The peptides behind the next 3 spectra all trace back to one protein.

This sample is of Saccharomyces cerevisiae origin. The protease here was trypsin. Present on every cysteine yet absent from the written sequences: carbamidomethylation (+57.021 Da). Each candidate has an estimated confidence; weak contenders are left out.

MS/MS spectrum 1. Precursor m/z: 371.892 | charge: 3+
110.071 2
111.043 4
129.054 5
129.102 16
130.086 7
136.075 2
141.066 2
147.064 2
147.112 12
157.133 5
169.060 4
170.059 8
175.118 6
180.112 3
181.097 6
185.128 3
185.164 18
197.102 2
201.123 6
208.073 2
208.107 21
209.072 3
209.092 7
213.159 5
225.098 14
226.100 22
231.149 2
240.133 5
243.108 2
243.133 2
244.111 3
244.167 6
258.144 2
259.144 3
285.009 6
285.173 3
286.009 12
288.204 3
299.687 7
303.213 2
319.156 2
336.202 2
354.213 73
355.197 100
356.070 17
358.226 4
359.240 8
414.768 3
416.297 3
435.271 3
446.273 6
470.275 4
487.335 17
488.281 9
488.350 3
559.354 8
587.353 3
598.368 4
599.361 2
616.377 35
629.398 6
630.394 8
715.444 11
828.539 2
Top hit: EGVLVEALRK
Chance of being right: 0.99
Identified fragments:
110.071 2 none
111.043 4 none
129.054 5 none
129.102 16 y1-H2O
130.086 7 y1-NH3
136.075 2 none
141.066 2 none
147.064 2 none
147.112 12 y1
157.133 5 none
169.060 4 b2-H2O
170.059 8 none
175.118 6 none
180.112 3 none
181.097 6 none
185.128 3 none
185.164 18 none
197.102 2 none
201.123 6 none
208.073 2 none
208.107 21 none
209.072 3 none
209.092 7 none
213.159 5 none
225.098 14 none
226.100 22 none
231.149 2 none
240.133 5 none
243.108 2 none
243.133 2 none
244.111 3 none
244.167 6 none
258.144 2 a3
259.144 3 none
285.009 6 none
285.173 3 none
286.009 12 none
288.204 3 none
299.687 7 y5-H2O^2
303.213 2 y2
319.156 2 none
336.202 2 none
354.213 73 none
355.197 100 none
356.070 17 none
358.226 4 y6^2
359.240 8 none
414.768 3 y7^2
416.297 3 y3
435.271 3 none
446.273 6 none
470.275 4 none
487.335 17 y4
488.281 9 none
488.350 3 none
559.354 8 none
587.353 3 none
598.368 4 y5-H2O
599.361 2 none
616.377 35 y5
629.398 6 none
630.394 8 none
715.444 11 y6
828.539 2 none

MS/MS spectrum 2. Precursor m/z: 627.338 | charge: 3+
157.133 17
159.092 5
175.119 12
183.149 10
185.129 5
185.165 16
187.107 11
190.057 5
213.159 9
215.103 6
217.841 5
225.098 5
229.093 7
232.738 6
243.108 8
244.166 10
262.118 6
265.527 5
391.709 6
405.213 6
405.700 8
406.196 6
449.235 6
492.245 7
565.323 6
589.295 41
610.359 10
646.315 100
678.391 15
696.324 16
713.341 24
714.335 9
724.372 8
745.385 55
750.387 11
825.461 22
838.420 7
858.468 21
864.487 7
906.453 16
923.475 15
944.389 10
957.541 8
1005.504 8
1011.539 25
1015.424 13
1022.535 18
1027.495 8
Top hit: AINNNWPLVLVGPSNSGK
Chance of being right: 0.99
Identified fragments:
157.133 17 a2
159.092 5 imm. W
175.119 12 none
183.149 10 none
185.129 5 b2
185.165 16 internal-LV-CO
187.107 11 y2-NH3
190.057 5 none
213.159 9 internal-LV
215.103 6 none
217.841 5 none
225.098 5 none
229.093 7 internal-NN
232.738 6 none
243.108 8 none
244.166 10 none
262.118 6 none
265.527 5 none
391.709 6 none
405.213 6 y4
405.700 8 none
406.196 6 none
449.235 6 none
492.245 7 y5
565.323 6 none
589.295 41 y6
610.359 10 none
646.315 100 y7
678.391 15 none
696.324 16 none
713.341 24 b6
714.335 9 none
724.372 8 none
745.385 55 y8
750.387 11 none
825.461 22 none
838.420 7 none
858.468 21 y9
864.487 7 none
906.453 16 b8-NH3
923.475 15 b8
944.389 10 none
957.541 8 y10
1005.504 8 b9-NH3
1011.539 25 none
1015.424 13 none
1022.535 18 b9
1027.495 8 none

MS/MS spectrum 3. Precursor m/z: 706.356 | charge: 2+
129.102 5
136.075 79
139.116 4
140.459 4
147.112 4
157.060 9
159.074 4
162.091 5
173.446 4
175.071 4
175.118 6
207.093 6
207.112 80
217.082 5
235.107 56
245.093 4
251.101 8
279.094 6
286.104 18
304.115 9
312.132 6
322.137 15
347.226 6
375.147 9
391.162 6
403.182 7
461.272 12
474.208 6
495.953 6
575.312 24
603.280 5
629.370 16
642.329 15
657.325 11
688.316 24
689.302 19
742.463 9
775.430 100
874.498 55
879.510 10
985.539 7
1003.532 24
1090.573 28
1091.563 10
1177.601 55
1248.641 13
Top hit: YASSEVSLNNTVK
Chance of being right: 0.99
Identified fragments:
129.102 5 y1-H2O
136.075 79 imm. Y
139.116 4 none
140.459 4 none
147.112 4 y1
157.060 9 internal-SS-H2O
159.074 4 internal-AS
162.091 5 none
173.446 4 none
175.071 4 internal-SS
175.118 6 none
207.093 6 none
207.112 80 a2
217.082 5 internal-SE
235.107 56 b2
245.093 4 none
251.101 8 none
279.094 6 none
286.104 18 internal-SSE-H2O
304.115 9 internal-SSE
312.132 6 none
322.137 15 b3
347.226 6 y3
375.147 9 internal-ASSE
391.162 6 b4-H2O
403.182 7 internal-SSEV
461.272 12 y4
474.208 6 none
495.953 6 none
575.312 24 y5
603.280 5 none
629.370 16 none
642.329 15 none
657.325 11 none
688.316 24 none
689.302 19 none
742.463 9 none
775.430 100 y7
874.498 55 y8
879.510 10 none
985.539 7 y9-H2O
1003.532 24 y9
1090.573 28 y10
1091.563 10 none
1177.601 55 y11
1248.641 13 y12

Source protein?
Midasin (MDN1, Q12019).